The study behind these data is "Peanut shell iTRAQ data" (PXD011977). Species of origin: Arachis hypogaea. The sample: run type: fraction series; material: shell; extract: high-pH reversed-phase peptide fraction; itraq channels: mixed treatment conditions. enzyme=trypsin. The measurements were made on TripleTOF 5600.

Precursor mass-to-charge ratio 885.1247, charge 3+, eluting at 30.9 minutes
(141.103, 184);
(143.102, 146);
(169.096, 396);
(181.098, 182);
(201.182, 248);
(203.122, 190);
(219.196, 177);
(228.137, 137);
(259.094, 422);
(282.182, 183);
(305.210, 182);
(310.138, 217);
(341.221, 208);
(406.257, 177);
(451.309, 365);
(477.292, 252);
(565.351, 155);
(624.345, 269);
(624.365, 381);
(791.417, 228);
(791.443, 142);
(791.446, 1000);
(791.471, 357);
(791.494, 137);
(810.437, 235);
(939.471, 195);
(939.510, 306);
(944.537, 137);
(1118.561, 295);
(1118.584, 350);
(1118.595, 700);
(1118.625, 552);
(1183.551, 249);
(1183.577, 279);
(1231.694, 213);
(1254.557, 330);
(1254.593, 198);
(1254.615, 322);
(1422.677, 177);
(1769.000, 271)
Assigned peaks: int AP-CO = 141.103, int AP = 169.096, cleaved tag = 305.210, b1 = 406.257, y1 = 451.309, b2 = 477.292, y2 = 565.351, b3 = 624.365, y12-H2O 2+ = 791.417, y4 = 791.446, b4 = 810.437, b5 = 939.471, y7 = 1118.595, b7 = 1183.551, y8 = 1231.694, b8 = 1254.593, b10 = 1422.677
ID: (+304.21)-TAFWEN(+0.98)EAPALPTQ(+0.98)PENK(+304.21)
Assignment confidence: strong
Formula: C106[13C]14H181N27[15N]2O38; Error: -0.4 ppm; Protein match: HMA domain-containing protein (Ahy_A02g008414, A0A445EEB0); Species: Arachis hypogaea; Neutral mass: 2652.352 Da; Residues whose order the peaks leave open: N6-E7, P9-A10, P12-Q14, P15-E16